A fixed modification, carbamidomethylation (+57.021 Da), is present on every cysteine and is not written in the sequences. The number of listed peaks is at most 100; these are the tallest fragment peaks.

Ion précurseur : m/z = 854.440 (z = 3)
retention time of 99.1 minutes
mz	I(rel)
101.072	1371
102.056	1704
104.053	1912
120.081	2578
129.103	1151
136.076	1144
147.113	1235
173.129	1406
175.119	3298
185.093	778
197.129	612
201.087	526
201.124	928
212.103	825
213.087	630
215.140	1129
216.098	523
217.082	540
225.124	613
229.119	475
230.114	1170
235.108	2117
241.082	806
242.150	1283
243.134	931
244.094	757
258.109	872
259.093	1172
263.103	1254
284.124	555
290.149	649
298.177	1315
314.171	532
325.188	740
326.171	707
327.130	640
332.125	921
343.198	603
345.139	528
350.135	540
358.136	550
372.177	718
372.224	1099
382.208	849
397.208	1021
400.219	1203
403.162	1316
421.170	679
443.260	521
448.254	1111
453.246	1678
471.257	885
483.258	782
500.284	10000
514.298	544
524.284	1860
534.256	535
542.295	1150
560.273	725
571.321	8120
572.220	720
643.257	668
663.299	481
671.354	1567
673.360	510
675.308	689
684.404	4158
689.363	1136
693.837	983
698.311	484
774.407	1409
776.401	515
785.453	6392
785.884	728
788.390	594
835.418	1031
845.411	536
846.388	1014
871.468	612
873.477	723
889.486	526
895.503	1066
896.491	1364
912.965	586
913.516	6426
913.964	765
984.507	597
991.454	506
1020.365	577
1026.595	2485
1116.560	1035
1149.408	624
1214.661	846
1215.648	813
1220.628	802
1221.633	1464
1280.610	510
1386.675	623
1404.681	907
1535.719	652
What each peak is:
y1 175.119
y2 290.149
y4 500.284
y5 571.321
y6 684.404
y7 785.453
y8 913.516
y9 1026.595
y11 1214.661
b3 230.114
b5 400.219
b6 471.257
b7 542.295
b8 689.363
b9 776.401
b10 889.486
b15 1404.681
b16 1535.719
y4-NH3 483.258
y8-H2O 895.503
y8-NH3 896.491
y8-H2O²⁺ 448.254
b3-H2O 212.103
b5-H2O 382.208
b6-H2O 453.246
b7-H2O 524.284
b8-H2O 671.354
b10-H2O 871.468
b15-H2O 1386.675
a2 101.072
a5 372.224
a6 443.260
a7 514.298
int(TL-H2O) 197.129
int(TL) 215.140
int(GTG) 216.098
int(DT) 217.082
int(LD) 229.119
int(FS) 235.108
int(IQ) 242.150
int(QD) 244.094
int(IQT-H2O) 325.188
int(PLD) 326.171
int(QDT-H2O) 327.130
int(IQT) 343.198
int(QDT) 345.139
int(NQD) 358.136
imm. M 104.053
imm. F 120.081
Match: AGTGLAAFSINQDTGMIQTLAPLDR (0.98)
Elemental formula: C110H181N31O37S; Source protein: Protocadherin Fat 2 (FAT2, Q9NYQ8); Order not shown by the fragments: A1-T3, G4-L5, N11-T14, P22-L23
Apparently also in the isolation window: SLPGESEEMMEEVDQVTLYSYK, 3+, precursor 855.39. Ions: y1 147.113, b2 201.124, b3 298.177, y3 397.208, y4 560.273, y5 673.360, y6 774.407, y7 873.477, y9 1116.560

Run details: Taxonomy: Homo sapiens. Sample details: material: bladder tissue; method: LC-MS/MS, Q Exactive HF. Proteolysis: trypsin. Fragmentation used: HCD.